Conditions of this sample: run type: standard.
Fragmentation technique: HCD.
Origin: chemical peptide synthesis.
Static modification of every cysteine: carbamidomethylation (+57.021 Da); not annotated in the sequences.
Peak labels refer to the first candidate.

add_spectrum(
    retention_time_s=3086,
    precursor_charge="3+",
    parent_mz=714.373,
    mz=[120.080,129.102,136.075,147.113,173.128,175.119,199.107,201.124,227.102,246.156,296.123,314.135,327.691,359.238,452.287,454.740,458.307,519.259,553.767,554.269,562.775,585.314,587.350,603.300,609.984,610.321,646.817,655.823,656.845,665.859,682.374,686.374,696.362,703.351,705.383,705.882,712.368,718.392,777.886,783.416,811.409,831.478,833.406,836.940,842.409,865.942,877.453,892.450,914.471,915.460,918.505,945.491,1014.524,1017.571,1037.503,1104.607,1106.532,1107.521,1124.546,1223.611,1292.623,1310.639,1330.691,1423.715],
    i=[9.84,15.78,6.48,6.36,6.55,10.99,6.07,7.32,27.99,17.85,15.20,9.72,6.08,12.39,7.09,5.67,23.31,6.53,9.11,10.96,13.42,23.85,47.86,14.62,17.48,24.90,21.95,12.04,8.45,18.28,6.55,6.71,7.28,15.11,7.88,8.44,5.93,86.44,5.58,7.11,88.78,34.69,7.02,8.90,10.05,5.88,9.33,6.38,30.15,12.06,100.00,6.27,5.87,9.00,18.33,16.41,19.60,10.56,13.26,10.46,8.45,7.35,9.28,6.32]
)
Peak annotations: {"175.119": "y1+", "246.156": "y2+", "359.238": "y3+", "458.307": "y4+", "587.350": "y5+", "718.392": "y6+", "831.478": "y7+", "918.505": "y8+", "1017.571": "y9+", "1104.607": "y10+", "1330.691": "y12+", "665.859": "y12++", "1014.524": "y17++", "585.314": "b4+", "682.374": "b5+", "811.409": "b6+", "454.740": "b7++", "1037.503": "b8+", "519.259": "b8++", "1124.546": "b9+", "562.775": "b9++", "1223.611": "b10+", "1310.639": "b11+", "655.823": "b11++", "1423.715": "b12+", "712.368": "b12++", "777.886": "b13++", "842.409": "b14++", "656.845": "y12-H2O++", "1106.532": "b9-H2O+", "1107.521": "b9-NH3+", "553.767": "b9-H2O++", "554.269": "b9-NH3++", "603.300": "b10-H2O++", "1292.623": "b11-H2O+", "646.817": "b11-H2O++", "703.351": "b12-H2O++", "833.406": "b14-H2O++", "783.416": "a6+", "173.128": "internal SL-CO", "199.107": "internal PE-CO", "201.124": "internal SL", "227.102": "internal PE", "296.123": "internal PES-H2O", "314.135": "internal PES"}
Best match: LREWPEPESVSLMEVLAR
Posterior probability: 0.99
Calculated mass: 2140.0987 Da
Explained intensity: 80%
Backbone bonds with an ion: 15 of 17